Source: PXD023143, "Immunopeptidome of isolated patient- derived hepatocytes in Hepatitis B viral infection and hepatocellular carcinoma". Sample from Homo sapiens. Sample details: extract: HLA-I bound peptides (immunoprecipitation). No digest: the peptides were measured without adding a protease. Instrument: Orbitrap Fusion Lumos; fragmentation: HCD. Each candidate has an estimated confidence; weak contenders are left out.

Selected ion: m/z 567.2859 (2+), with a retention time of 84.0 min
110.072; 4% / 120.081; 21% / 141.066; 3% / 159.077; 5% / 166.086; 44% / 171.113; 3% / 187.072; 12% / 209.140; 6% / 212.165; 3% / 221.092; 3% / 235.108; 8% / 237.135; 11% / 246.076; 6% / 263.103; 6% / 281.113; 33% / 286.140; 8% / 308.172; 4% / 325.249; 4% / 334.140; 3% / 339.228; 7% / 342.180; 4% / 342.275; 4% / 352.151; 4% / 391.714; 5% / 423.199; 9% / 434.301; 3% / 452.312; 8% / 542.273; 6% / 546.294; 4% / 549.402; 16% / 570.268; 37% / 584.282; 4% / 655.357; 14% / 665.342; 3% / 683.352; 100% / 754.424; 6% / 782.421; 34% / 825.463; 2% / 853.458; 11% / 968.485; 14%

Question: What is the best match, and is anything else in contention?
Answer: HVADFLVADF - 99%

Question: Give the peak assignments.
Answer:
b6: 683.352
y1: 166.086
b5: 570.268
b7: 782.421
y2: 281.113
imm. F: 120.081
a6: 655.357
b9: 968.485
internal AD: 187.072
b8: 853.458
b2: 237.135
b4: 423.199
internal VAD: 286.140
y2-H2O: 263.103
a7: 754.424
a2: 209.140
a5: 542.273
b7^2: 391.714
internal AD-CO: 159.077
b6^2: 342.180
y5-H2O: 546.294
y3: 352.151
imm. H: 110.072
b3: 308.172
b6-H2O: 665.342
y3-H2O: 334.140
internal VA: 171.113
a8: 825.463

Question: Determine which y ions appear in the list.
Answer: y1, y2 and y3.

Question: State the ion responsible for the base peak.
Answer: m/z 683.352 is assigned as b6, that is, the first 6 residues (HVADFL), charge 1+.